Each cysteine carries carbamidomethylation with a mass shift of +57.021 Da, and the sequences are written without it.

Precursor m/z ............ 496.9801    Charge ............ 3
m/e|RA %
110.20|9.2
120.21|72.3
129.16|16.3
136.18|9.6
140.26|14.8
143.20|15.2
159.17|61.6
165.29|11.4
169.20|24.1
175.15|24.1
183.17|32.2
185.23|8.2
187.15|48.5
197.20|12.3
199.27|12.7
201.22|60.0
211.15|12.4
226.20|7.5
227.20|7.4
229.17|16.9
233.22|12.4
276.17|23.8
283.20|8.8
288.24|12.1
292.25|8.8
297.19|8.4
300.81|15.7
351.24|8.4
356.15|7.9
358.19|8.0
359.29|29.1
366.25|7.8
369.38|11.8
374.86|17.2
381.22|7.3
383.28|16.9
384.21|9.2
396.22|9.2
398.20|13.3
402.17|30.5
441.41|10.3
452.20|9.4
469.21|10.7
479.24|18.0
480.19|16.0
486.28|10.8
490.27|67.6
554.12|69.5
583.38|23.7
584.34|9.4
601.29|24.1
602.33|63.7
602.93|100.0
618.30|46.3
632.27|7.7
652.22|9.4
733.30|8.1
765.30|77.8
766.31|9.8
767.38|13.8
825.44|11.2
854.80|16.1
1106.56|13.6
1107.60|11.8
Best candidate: SVVPPAINKPVVLR - almost certain, 99%
Formula: C69H121N19O17
Explained intensity: 35%
Cleavages seen: 9 of 13
Fragment assignments:
554.12 y10²⁺
602.33 y11²⁺
159.17 a2
187.15 b2
402.17 y11³⁺
169.20 b2-H2O
601.29 b12²⁺
175.15 y1
276.17 y7³⁺ or b6²⁺
583.38 y5
383.28 b4
288.24 y2
825.44 y7
486.28 y4
652.22 y12²⁺
584.34 y5+i
292.25 y5²⁺
356.15 y6²⁺
366.25 b4-NH3

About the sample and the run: Biological source: Salmonella phage SPN3US. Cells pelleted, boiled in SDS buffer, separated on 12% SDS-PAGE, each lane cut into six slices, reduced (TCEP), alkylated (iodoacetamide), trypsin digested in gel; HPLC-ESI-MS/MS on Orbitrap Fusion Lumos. Recorded for this sample: material: cells; medium: M9CA medium with glucose. Digestion: trypsin. Run on Orbitrap Fusion Lumos. Fragment m/z values are accurate only to about 0.5.